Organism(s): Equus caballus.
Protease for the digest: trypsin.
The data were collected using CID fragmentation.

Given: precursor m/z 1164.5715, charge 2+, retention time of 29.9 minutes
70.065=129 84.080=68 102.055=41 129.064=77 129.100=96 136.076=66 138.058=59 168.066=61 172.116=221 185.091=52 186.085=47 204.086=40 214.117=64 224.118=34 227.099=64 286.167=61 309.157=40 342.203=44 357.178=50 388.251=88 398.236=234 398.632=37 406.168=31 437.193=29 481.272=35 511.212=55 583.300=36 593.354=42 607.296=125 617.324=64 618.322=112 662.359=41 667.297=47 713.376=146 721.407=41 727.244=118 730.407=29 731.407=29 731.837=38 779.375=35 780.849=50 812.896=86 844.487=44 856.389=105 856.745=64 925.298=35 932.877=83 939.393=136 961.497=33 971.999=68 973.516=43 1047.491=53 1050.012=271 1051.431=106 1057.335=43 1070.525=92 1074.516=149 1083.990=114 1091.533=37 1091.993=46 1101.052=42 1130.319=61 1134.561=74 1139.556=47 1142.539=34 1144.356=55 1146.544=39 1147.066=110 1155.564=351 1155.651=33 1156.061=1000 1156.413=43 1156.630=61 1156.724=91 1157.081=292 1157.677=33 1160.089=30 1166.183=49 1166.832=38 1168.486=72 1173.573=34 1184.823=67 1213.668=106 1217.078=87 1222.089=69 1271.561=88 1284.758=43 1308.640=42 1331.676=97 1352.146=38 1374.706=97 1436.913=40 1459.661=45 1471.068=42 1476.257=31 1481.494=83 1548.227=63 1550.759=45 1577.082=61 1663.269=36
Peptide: QTPSDHIC(+57.02)VFNWLLNDLQK
Conf.: strong, 90%
Modified residues: carbamidomethylation on C8; Formula: C104H158N28O31S; Calculated mass: 2327.1369 Da; Precursor error: -3.6 ppm; Share of listed intensity explained: 33%; Bonds covered: 7 of 18; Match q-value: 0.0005; Protein match: A-kinase anchoring protein 4 (AKAP4, F6Y5Z4); Species: Equus caballus; Neutral mass: 2327.128 Da; Order not shown by the fragments: Q1-T2, P3-I7, V9-L13, N15-D16, L17-Q18
Explained peaks: immonium P = 70.07, immonium K-17 = 84.08, y1-18 = 129.10, b3-18 = 309.16, internal DLQ = 357.18, y3 = 388.25, b5-18 = 511.21, y5 = 617.32, y6-17 = 713.38, y6 = 730.41, b7 = 779.38, b8 = 939.39, y17^2+ = 1050.01, b18^2+ = 1091.53, prec-18^2+ = 1155.56, prec-17^2+ = 1156.06, b10-17 = 1168.49